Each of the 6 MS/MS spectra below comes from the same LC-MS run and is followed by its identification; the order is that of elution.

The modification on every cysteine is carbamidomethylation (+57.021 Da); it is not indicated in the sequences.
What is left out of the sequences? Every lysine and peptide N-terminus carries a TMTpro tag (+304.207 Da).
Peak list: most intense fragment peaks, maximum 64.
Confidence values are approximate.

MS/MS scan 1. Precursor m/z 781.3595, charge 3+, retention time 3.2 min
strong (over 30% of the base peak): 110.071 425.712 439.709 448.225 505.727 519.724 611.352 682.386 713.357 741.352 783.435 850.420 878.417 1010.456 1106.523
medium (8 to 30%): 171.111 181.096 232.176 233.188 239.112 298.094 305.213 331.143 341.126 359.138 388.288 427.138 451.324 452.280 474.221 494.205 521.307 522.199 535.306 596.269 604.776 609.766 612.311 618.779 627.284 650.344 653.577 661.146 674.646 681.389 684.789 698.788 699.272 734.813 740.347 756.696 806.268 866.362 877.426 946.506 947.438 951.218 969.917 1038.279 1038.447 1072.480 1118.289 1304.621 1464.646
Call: FCEHCPTCYTACK (0.99)
Modified residues: only the fixed ones
Explained intensity: 61%
Cleavages seen: 11 of 12
Peaks accounted for:
  110.07 imm. H
  298.09 int HC
  305.21 whole tag
  341.13 int CPT-H2O
  359.14 int CPT
  427.14 int CEH
  439.71 b4++
  451.32 y1
  452.28 b1
  519.72 b5++
  522.20 int PTCY
  609.77 b7-H2O++
  611.35 y2
  612.31 b2
  618.78 b7++
  682.39 y3
  698.79 b8++
  713.36 a3
  741.35 b3
  783.44 y4
  850.42 a4
  866.36 b11++
  878.42 b4
  946.51 y5
  1038.45 b5
  1106.52 y6
  1304.62 y8
  1464.65 y9

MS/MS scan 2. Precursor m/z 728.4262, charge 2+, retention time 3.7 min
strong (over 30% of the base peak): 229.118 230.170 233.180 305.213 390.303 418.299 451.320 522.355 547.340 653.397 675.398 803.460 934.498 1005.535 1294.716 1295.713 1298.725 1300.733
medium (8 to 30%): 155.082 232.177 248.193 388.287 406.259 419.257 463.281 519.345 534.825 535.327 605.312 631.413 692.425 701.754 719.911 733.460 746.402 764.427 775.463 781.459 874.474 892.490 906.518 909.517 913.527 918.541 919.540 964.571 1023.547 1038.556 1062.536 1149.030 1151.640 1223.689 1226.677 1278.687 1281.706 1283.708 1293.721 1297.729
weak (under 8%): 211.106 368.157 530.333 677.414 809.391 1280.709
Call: LEQQMAK (0.99)
Modified residues: only the fixed ones
Explained intensity: 50%
Cleavages seen: 6 of 6
Peaks accounted for:
  305.21 whole tag
  390.30 a1
  418.30 b1
  451.32 y1
  519.35 a2
  522.36 y2
  547.34 b2
  653.40 y3
  675.40 b3
  719.91 precursor-NH3++
  764.43 y4-NH3
  775.46 a4
  781.46 y4
  803.46 b4
  892.49 y5-NH3
  909.52 y5
  934.50 b5
  1005.54 b6
  1038.56 y6

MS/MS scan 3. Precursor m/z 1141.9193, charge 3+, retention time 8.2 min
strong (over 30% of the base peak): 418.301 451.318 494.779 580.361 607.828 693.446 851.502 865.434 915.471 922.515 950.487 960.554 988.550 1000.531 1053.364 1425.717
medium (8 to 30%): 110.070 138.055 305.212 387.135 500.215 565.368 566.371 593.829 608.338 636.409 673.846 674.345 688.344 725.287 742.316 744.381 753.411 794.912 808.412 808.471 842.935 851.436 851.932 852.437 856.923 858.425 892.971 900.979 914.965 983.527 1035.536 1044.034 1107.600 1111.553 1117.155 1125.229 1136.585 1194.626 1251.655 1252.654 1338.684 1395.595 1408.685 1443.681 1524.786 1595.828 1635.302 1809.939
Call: LFATNHPECLQNVAVSSGSGQNDLEK (0.99)
Modified residues: only the fixed ones
Explained intensity: 63%
Cleavages seen: 21 of 25
Peaks accounted for:
  110.07 imm. H
  305.21 whole tag
  387.14 int PEC
  418.30 b1
  451.32 y1
  494.78 b6++
  500.22 int PECL
  565.37 b2
  580.36 y2
  607.83 b8++
  636.41 b3
  693.45 y3
  742.32 int PECLQN
  744.38 b10++
  808.41 b11++
  808.47 y4
  851.50 b5
  856.92 b12-NH3++
  865.43 b12++
  914.97 b13++
  922.52 y5
  950.49 b14++
  960.55 a6
  988.55 b6
  1107.60 y7
  1194.63 y8
  1251.66 y9
  1252.65 y9 iso1
  1338.68 y10
  1408.69 y11-NH3
  1425.72 y11
  1524.79 y12
  1595.83 y13

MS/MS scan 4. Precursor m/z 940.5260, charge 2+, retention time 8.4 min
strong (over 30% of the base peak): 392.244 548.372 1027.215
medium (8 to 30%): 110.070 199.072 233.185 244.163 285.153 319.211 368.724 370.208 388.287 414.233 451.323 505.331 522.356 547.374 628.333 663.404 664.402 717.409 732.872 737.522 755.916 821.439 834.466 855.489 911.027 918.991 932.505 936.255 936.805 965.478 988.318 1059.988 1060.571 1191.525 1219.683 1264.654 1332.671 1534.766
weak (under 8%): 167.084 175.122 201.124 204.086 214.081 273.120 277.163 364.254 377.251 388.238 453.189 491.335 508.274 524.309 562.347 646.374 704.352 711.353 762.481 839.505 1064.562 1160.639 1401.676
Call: SLPDVVMNGDPK (0.99)
Modified residues: only the fixed ones
Explained intensity: 35%
Cleavages seen: 9 of 11
Peaks accounted for:
  364.25 a1
  392.24 b1
  451.32 y1
  505.33 b2
  548.37 y2
  646.37 y3-NH3
  663.40 y3
  717.41 b4
  834.47 y5
  1064.56 y7
  1160.64 b8
  1332.67 b10

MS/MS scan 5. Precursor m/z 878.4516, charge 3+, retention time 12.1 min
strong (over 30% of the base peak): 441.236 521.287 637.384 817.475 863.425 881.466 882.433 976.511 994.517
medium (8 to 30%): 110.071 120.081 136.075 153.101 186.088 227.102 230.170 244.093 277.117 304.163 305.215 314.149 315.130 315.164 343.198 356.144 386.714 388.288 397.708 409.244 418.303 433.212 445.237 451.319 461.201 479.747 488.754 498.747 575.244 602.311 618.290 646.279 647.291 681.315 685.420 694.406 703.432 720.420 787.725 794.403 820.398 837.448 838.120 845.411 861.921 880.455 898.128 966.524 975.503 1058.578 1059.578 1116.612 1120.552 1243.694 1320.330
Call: TDCLSLPSFENAIPM[Oxidation]GEK (0.90)
Modified residues: oxidation on M15
Explained intensity: 52%
Cleavages seen: 7 of 17
Peaks accounted for:
  120.08 imm. F
  305.22 whole tag
  315.13 int ENA
  441.24 y5++
  451.32 y1
  461.20 int PSFE
  521.29 b2
  575.24 int PSFEN
  637.38 y3
  646.28 int PSFENA
  681.32 b3
  720.42 y4-CH4SO
  794.40 b4
  817.48 y5-CH4SO
  863.43 b5-H2O
  881.47 y5
  966.52 a6
  976.51 b6-H2O
  994.52 b6

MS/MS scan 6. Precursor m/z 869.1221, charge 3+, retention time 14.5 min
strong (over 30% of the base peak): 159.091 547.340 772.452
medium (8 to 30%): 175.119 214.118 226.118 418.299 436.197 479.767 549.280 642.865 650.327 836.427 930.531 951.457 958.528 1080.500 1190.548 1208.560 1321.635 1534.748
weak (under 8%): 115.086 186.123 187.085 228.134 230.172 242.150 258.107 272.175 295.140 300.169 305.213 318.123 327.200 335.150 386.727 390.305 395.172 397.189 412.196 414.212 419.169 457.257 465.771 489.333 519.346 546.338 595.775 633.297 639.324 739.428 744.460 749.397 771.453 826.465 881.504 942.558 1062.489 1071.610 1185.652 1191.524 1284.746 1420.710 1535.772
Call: LEPQWINVLQEDSVTLTCR (0.99)
Modified residues: only the fixed ones
Explained intensity: 85%
Cleavages seen: 17 of 18
Peaks accounted for:
  159.09 imm. W
  175.12 y1
  186.12 int NV-CO
  214.12 int NV
  226.12 int PQ
  228.13 int IN
  242.15 int LQ
  258.11 int QE
  272.18 int WI-CO
  300.17 int WI
  305.21 whole tag
  318.12 y2-NH3
  327.20 int INV
  335.15 y2
  390.31 a1
  412.20 int PQW
  414.21 int WIN
  418.30 b1
  419.17 y3-NH3
  436.20 y3
  519.35 a2
  547.34 b2
  549.28 y4
  595.78 y10-H2O++
  633.30 y5-NH3
  639.32 int PQWIN
  650.33 y5
  744.46 a4
  749.40 y6
  772.45 b4
  836.43 y7
  930.53 a5
  951.46 y8
  958.53 b5
  1062.49 y9-H2O
  1071.61 b6
  1080.50 y9
  1185.65 b7
  1190.55 y10-H2O
  1191.52 y10-NH3
  1208.56 y10
  1321.64 y11
  1420.71 y12
  1534.75 y13

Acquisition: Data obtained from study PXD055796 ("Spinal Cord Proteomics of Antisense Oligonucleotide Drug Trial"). The sample material stems from Homo sapiens. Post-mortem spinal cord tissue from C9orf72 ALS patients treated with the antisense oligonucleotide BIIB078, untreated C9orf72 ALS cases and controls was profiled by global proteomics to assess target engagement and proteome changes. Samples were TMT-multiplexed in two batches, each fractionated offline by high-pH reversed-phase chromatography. The sample: run type: fraction series; material: spinal cord tissue; extract: high-pH reversed-phase peptide fraction; fraction: 87. Peptides were generated by digestion with trypsin. Note that the data were acquired on Orbitrap Astral with HCD fragmentation.